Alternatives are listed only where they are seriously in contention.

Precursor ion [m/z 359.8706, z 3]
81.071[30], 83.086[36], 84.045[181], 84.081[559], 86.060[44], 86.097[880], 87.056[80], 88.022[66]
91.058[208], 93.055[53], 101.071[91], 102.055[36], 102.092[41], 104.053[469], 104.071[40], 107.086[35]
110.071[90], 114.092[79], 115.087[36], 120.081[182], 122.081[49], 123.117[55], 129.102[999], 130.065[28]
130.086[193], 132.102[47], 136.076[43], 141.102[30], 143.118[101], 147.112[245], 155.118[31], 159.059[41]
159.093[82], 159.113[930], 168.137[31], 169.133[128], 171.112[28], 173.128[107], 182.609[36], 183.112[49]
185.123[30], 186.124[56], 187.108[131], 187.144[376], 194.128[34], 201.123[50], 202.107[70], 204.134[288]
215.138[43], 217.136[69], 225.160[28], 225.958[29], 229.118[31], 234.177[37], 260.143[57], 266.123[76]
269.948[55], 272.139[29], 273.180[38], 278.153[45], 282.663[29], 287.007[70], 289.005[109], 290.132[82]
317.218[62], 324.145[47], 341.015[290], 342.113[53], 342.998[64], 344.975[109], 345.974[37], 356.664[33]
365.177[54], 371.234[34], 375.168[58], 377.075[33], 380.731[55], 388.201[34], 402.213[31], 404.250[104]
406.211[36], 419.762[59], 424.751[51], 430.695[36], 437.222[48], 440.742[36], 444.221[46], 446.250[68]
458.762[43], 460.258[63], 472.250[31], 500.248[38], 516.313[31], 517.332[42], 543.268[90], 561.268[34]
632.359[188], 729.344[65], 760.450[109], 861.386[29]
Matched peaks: y1 (147.112), y2 (204.134), y3 (317.218), y3(2+) (159.113), y4 (404.250), y5 (517.332), y6 (632.359), y7 (760.450), y7(2+) (380.731), b2 (187.108), b5 (561.268), y1-H2O (129.102), y1-NH3 (130.086), y2-H2O (186.124), internal MKD (375.168), Imm-K-NH3 (84.081), Imm-L/I (86.097), Imm-M (104.053)
Best match: SVMKDISIGK (prob. 0.99)
Modified residues: none; Chemical formula: C46H84N12O15S; Error: -0.0 ppm; Intensity explained: 51%; Backbone bonds with an ion: 8 of 9; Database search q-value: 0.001; Source protein: Zinc finger protein 292 (ZNF292, O60281); Protein positions: 2707-2716; Measured neutral mass: 1076.590 Da

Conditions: Taxonomy: Homo sapiens. The sample: material: kidney tumour tissue; clinical group: renal cell carcinoma; extract: HLA class I immunopeptides (W6/32 immunoprecipitation); fraction: 2. Digestion protocol: none (no protease). Tandem mass spectra were obtained on Q Exactive HF.